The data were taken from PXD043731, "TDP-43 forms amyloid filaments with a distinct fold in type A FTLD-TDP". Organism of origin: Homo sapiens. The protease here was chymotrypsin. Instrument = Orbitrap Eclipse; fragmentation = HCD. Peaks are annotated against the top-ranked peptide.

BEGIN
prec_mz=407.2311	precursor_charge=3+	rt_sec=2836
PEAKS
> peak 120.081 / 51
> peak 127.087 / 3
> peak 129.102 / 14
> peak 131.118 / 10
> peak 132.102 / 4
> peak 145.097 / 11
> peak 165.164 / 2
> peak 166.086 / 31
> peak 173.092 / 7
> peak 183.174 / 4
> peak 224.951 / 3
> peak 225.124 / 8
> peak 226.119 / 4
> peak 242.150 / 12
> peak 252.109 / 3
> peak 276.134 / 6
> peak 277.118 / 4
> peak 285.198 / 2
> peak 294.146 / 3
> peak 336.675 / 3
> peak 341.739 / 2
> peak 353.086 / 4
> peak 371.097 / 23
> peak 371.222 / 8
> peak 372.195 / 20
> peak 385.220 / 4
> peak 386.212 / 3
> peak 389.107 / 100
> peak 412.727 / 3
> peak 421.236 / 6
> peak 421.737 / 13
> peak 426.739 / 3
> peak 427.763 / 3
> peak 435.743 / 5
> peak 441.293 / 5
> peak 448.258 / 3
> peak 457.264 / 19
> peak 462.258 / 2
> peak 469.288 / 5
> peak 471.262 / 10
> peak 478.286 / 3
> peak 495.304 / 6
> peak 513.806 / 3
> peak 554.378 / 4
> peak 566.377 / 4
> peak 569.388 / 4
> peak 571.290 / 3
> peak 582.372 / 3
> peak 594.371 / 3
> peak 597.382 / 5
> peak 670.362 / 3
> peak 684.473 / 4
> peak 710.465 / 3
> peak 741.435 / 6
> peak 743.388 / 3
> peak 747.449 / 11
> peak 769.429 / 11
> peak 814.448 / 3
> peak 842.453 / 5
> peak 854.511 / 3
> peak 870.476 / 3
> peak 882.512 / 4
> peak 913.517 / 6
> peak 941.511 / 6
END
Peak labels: 166.086 is y1, 747.449 is y7, 173.092 is b2, 294.146 is b7++, 743.388 is b8, 372.195 is b8++, 842.453 is b9, 941.511 is b10, 471.262 is b10++, 412.727 is b9-H2O++, 462.258 is b10-H2O++, 145.097 is a2, 913.517 is a10, 120.081 is imm. F
Likeliest peptide: ATGDKGGRVVIF
Conf.: near certain, 99%
Could also be: none close
Mass error: -0.5 ppm; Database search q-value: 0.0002; Neutral mass: 1218.671 Da; Order not fixed by the main ion series: A1-T2, G3-K5